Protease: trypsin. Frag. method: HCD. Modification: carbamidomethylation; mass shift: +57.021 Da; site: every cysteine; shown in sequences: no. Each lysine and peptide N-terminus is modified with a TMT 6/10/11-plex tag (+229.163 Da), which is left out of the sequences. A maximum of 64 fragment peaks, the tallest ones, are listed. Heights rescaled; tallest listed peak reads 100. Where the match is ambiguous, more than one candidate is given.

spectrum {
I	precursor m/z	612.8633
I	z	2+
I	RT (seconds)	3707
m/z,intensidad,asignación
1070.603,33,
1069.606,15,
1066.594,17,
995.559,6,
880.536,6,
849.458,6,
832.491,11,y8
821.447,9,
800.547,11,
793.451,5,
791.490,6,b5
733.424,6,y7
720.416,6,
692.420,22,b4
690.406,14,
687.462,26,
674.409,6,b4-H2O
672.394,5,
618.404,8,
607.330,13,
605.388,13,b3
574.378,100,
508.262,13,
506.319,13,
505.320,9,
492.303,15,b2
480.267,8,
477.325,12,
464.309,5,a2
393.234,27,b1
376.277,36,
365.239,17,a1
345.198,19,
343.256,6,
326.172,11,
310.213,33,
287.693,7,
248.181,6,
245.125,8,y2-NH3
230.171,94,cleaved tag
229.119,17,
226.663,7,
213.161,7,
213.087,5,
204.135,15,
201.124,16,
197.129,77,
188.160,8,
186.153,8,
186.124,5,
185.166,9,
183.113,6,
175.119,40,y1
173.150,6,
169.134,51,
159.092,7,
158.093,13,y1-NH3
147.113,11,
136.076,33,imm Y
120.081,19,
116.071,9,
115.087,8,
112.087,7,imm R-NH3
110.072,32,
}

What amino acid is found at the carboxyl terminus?
The residue is arginine (R).

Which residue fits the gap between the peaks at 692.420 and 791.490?
Here the gap is 99.070, a match for valine (V) with its residue mass of 99.068.

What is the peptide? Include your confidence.
YVLSVTASR (prob. 99%)

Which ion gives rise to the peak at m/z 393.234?
mz=393.234; ion=b1; description=the first residue (Y), charge 1+

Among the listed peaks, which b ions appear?
b1, b2, b3, b4 and b5.